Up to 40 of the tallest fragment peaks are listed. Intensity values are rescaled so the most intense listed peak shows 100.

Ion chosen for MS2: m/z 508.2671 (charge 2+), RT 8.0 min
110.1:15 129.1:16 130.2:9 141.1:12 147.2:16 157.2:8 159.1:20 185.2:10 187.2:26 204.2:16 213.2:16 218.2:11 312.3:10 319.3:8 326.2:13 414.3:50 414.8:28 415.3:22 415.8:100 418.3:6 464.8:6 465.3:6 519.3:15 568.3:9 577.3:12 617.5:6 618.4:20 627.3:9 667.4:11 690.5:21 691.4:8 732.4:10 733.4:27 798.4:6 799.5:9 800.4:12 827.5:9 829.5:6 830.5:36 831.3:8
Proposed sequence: STHLEVMAK - 99%
Mods: none; Error: +2.8 ppm; Backbone bonds with an ion: 8 of 8; Protein: Large ribosomal subunit protein uL4 (rpl4, A9A5J3); Observed mass: 1014.520 Da
Marked peaks:
- 147.2: y1 +K
- 218.2: y2 +A
- 577.3: y5 +EVM
- 690.5: y6 +L
- 827.5: y7 +H
- 414.3: y7^2
- 464.8: y8^2 +T
- 326.2: b3 +STH
- 568.3: b5 +LE
- 667.4: b6 +V
- 798.4: b7 +M
- 129.1: y1-18
- 110.1: immonium H
- 691.4: y6 isotope

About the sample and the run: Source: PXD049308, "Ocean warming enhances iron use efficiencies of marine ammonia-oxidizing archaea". The sample was prepared from Nitrosopumilus maritimus SCM1. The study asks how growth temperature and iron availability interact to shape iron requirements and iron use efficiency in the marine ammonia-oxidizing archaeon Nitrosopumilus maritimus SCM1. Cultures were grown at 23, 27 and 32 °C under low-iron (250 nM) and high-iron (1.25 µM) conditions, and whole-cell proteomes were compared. Sample details: strain: SCM1; material: whole cells; medium: trace metal clean medium with 1 mM ammonia. Protease: trypsin. MS used: Orbitrap Fusion. The fragment scans are low resolution (about ±0.5 m/z).